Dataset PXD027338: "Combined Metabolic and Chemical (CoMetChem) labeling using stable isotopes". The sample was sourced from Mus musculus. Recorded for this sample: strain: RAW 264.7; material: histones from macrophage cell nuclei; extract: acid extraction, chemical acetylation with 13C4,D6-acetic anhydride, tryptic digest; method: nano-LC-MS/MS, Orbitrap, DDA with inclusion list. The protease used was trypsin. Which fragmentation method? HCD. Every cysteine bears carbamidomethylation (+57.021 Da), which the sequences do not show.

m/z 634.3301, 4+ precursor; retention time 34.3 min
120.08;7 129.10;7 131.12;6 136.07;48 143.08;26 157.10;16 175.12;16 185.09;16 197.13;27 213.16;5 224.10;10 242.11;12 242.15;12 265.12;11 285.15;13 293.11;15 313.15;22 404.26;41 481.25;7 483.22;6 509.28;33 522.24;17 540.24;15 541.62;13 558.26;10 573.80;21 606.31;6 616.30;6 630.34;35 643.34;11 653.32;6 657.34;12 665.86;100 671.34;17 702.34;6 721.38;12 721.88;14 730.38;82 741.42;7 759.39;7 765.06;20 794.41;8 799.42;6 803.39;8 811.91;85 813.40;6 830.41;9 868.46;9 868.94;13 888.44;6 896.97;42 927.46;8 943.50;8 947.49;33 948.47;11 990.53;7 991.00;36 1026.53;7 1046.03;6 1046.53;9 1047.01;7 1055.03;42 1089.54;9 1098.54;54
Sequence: AAVPSGASTGIYEALELRDNDKTR
Conf.: secure, 99%
Modified residues: none
Chemical formula: C107H176N32O39
Error: +5.5 ppm
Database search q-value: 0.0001
Measured neutral mass: 2533.291 Da
Peak assignments: 665.86 -> y11(2+) | 811.91 -> y13(2+) | 730.38 -> y12(2+) | 1098.54 -> y20(2+) | 136.07 -> immonium Y | 896.97 -> y15(2+) | 1055.03 -> y19(2+) | 404.26 -> y3 | 991.00 -> y17(2+) | 630.34 -> y10(2+) | 947.49 -> y16(2+) | 509.28 -> y8(2+) | 197.13 -> VP internal | 143.08 -> b2 | 313.15 -> PSGA internal | 573.80 -> y9(2+) | 765.06 -> y21(3+) | 157.10 -> PS-CO internal | 175.12 -> y1 | 185.09 -> PS internal | 293.11 -> YE internal | 721.88 -> y12-NH3(2+) | 541.62 -> y13(3+) | 721.38 -> y12-H2O(2+) | 242.15 -> b3 | 657.34 -> y11-NH3(2+) | 265.12 -> YE-CO internal | 1089.54 -> y20-H2O(2+) | 868.46 -> y14(2+) | 1046.53 -> y19-NH3(2+) | 803.39 -> y13-NH3(2+) | 1026.53 -> y18(2+) | 888.44 -> y15-NH3(2+) | 1046.03 -> y19-H2O(2+) | 616.30 -> y5-NH3